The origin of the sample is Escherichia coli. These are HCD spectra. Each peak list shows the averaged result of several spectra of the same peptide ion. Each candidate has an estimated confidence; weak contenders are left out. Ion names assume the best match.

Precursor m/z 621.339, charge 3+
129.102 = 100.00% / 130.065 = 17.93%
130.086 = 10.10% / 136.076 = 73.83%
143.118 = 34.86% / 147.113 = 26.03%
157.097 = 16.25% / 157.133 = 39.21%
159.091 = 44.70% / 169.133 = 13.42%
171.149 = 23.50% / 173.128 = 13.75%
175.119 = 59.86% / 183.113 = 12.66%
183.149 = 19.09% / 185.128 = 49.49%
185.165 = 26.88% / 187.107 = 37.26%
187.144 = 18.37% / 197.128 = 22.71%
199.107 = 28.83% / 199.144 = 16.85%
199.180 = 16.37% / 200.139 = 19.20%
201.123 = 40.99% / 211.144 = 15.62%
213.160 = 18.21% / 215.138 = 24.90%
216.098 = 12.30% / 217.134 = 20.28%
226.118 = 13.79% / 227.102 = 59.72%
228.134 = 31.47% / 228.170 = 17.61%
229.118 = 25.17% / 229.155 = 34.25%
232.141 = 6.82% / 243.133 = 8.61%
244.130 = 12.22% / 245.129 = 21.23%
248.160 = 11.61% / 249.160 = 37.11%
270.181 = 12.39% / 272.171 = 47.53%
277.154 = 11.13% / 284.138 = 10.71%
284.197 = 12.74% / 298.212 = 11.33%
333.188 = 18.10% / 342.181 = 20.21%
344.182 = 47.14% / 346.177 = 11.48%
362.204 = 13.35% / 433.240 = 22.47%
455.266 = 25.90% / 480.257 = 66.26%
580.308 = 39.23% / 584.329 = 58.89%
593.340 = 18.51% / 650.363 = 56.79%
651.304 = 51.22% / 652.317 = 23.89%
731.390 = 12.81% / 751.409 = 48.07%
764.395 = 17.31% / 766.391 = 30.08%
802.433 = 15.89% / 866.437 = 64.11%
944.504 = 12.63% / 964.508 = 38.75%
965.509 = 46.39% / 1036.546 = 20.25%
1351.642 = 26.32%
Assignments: 129.102: a2; 480.257: y4; 866.437: y8; 175.119: y1; 650.363: y6; 751.409: y7; 965.509: y9; 228.134: internal-GAV; 1036.546: y10; 593.340: y5; 333.188: y3; 157.097: b2; 362.204: internal-IFT; 270.181: b3; 232.141: y2
Best match: GVLTN(deam)LGAVAVDTGIFTGR
Confidence in the match: high
Chemical formula: C82H136N22O27
Protein: Phosphoenolpyruvate carboxykinase (ATP) (pckA, P22259)
Position in protein: 47-65
Residues the ladder does not order: G1-V2, T4-V9